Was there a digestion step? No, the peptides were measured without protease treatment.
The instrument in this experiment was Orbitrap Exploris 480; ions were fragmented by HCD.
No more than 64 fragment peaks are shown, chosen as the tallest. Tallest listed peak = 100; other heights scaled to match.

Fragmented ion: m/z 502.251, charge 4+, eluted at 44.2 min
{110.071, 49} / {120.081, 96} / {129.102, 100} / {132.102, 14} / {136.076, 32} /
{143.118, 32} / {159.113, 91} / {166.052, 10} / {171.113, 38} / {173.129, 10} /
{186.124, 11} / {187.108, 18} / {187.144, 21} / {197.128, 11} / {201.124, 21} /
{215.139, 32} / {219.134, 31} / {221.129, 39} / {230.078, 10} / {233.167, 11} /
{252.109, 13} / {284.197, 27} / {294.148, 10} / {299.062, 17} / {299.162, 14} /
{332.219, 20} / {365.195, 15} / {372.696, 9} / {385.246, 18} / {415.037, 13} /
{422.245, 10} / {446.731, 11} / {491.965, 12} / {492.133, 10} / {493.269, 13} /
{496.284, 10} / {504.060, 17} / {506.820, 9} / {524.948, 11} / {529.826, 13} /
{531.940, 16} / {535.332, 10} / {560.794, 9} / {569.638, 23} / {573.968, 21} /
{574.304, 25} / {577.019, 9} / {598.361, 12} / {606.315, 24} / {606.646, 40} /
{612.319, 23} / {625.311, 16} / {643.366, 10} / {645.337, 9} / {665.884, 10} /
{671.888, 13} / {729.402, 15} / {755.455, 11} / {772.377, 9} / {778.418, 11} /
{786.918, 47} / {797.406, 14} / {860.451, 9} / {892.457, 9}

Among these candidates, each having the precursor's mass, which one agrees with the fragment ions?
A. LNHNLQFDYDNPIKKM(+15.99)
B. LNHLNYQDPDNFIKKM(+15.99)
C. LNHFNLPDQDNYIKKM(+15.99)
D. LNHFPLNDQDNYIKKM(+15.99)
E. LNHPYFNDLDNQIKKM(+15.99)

(E)

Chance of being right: 99%
Assignments:
m/z 110.071: Imm-H
m/z 120.081: Imm-F
m/z 136.076: Imm-Y
m/z 166.052: y1
m/z 294.148: y2
m/z 365.195: b3
m/z 422.245: y3
m/z 446.731: y7++
m/z 535.332: y4
m/z 560.794: y9++
m/z 625.311: b5
m/z 772.377: b6
m/z 892.457: y7